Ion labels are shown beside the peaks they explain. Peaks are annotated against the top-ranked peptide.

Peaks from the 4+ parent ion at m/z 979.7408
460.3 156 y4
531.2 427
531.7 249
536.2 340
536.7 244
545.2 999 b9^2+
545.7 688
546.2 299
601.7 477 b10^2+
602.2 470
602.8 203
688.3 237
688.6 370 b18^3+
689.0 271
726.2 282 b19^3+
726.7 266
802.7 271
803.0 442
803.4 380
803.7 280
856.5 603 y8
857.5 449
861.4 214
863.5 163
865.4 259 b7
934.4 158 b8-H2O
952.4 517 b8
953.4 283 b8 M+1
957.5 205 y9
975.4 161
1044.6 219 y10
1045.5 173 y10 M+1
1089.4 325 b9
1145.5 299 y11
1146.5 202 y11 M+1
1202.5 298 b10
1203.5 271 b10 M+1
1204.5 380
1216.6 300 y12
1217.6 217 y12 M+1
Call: RSEAYEESHIPDAVNLHNIFTYLATSTPEGIAELK [0.90]
Modified residues: none
Chemical formula: C174H267N45O58
Mass error: +0.4 ppm
Matched intensity: 51%
Cleavages seen: 12 of 34
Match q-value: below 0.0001
Organism: Trichodesmium erythraeum
Order not shown by the fragments: R1-E7, P11-N18, F20-L23, P28-I31, A32-K35

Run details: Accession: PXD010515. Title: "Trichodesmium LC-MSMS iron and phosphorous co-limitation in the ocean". The sample originates from Trichodesmium erythraeum IMS101. Recorded for this sample: strain: IMS101. Protease used: trypsin. The mass spectrometer used for acquisition was Orbitrap Fusion. MS2 resolution: low (0.5 m/z tolerance).